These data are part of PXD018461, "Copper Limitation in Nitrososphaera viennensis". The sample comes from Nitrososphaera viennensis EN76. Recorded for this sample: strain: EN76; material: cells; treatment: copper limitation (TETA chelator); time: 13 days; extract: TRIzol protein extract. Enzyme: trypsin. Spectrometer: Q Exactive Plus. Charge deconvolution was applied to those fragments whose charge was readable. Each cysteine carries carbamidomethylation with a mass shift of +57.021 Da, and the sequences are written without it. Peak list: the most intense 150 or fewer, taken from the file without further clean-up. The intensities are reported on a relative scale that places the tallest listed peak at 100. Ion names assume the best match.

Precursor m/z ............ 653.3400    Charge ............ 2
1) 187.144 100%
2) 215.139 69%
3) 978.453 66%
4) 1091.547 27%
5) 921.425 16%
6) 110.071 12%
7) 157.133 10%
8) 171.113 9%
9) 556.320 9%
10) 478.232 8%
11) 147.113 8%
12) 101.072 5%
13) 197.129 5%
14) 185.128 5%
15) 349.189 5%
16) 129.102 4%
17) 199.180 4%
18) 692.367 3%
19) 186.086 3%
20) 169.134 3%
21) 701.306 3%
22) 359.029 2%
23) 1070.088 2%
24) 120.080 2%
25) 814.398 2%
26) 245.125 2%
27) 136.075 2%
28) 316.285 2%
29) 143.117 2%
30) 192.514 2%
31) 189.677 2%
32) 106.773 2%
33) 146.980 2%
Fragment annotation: y1 +K 147.11, y3 +AM 349.19, y4 +E 478.23, y6 +TL 692.37, y9 +GGD 921.43, y10 +G 978.45, y11 +I 1091.55, b2 +TL 215.14, y1-H2O 129.10, b2-H2O 197.13, a2 187.14, int IG-CO 143.12, int IG 171.11
Leading candidate: TLIGGGDTLEAMK - very high, 99%
Error: +0.6 ppm; Intensity explained: 81%; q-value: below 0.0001; Neutral mass: 1304.665 Da; Order not fixed by the main ion series: T1-L2, G5-D7, T8-L9, A11-M12